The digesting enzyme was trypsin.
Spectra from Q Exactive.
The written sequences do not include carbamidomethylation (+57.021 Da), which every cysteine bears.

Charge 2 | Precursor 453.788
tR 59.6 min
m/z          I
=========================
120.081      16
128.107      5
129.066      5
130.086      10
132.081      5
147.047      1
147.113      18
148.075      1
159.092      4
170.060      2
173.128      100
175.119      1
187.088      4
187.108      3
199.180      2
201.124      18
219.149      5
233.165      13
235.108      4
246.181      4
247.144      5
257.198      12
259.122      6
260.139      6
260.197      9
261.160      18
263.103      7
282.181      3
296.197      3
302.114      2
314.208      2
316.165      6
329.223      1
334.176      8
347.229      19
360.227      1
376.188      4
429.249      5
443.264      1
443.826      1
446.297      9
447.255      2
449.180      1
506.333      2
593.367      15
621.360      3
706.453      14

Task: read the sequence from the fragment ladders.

The precursor appears at m/z 453.788 with charge 2+; its neutral mass is 905.561 Da.

The y series is read from the C-terminus and starts from water plus a proton (19.018):
y1 147.113: +128.095 = K
y2 260.197: +113.084 = L/I
y3 347.229: +87.032 = S
y4 446.297: +99.068 = V
y5 593.367: +147.070 = F
y6 706.453: +113.086 = L/I
From the final y ion to the full peptide (MH+): 200.12 = maybe L/I + S, or T + V; order not shown

b ladder, starting at 1.007 for a proton, read from the N-terminus:
b2 201.124: +200.117 = maybe L/I + S, or T + V; order not shown
b3 314.208: +113.084 = L/I

The steps fix [200.117]LFVSLK, where a mass stands for residues that they leave open. Mass does not tell L from I, so L stands for either.

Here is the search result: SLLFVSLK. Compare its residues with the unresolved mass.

Gap 200.117 -> SL (200.116)
Its calculated mass is 905.559 Da, and the precursor gives 905.561.

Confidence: very high, 99%
Marked peaks:
  120.081 imm F
  130.086 y1-NH3+
  147.113 y1+
  173.128 a2+
  187.108 int VS
  201.124 b2+
  219.149 int FV-CO
  233.165 int LF-CO
  247.144 int FV
  260.197 y2+
  261.160 int LF
  296.197 b3-H2O+
  314.208 b3+
  316.165 int FVS-H2O
  334.176 int FVS
  347.229 y3+
  360.227 int LFV
  443.264 b4-H2O+
  446.297 y4+
  593.367 y5+
  706.453 y6+